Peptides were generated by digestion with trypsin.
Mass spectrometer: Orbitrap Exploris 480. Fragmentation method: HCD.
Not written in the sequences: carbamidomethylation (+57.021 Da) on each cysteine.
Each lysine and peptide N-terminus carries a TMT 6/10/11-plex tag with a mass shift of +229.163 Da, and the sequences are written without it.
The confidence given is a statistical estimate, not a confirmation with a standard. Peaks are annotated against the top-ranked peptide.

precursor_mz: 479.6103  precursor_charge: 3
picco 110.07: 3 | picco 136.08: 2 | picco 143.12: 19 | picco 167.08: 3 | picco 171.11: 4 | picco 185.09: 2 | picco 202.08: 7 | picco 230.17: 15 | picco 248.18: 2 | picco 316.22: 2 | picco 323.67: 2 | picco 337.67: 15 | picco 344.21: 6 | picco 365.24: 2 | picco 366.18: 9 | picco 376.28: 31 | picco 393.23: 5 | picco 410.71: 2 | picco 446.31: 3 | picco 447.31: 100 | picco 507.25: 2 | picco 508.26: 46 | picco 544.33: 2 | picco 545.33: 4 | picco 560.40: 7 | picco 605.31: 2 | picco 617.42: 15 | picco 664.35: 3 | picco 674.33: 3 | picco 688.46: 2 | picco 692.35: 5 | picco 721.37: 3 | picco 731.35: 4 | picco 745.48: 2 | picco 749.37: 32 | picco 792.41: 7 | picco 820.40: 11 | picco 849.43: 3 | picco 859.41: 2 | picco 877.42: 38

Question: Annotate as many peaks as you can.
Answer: y1+ 376.28, y2+ 447.31, y3+ 560.40, y4+ 617.42, y5+ 688.46, y6+ 745.48, b1+ 393.23, b2+ 508.26, b3+ 605.31, b4+ 692.35, b5+ 749.37, b6+ 820.40, b7+ 877.42, b4-H2O+ 674.33, b5-H2O+ 731.35, b7-H2O+ 859.41, a1+ 365.24, a4+ 664.35, a5+ 721.37, a6+ 792.41, a7+ 849.43, internal GI-CO 143.12, internal PS-H2O 167.08, internal GI 171.11, internal PS 185.09, imm(Y) 136.08, cleaved tag 230.17

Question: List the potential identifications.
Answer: YDPSGAGIAK [0.99]

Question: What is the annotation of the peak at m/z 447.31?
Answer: m/z 447.31 = y2+; the last 2 residues (AK), charge 1+.

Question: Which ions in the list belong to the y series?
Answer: y1, y2, y3, y4, y5 and y6.

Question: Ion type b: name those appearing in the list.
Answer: b1, b2, b3, b4, b5, b6 and b7.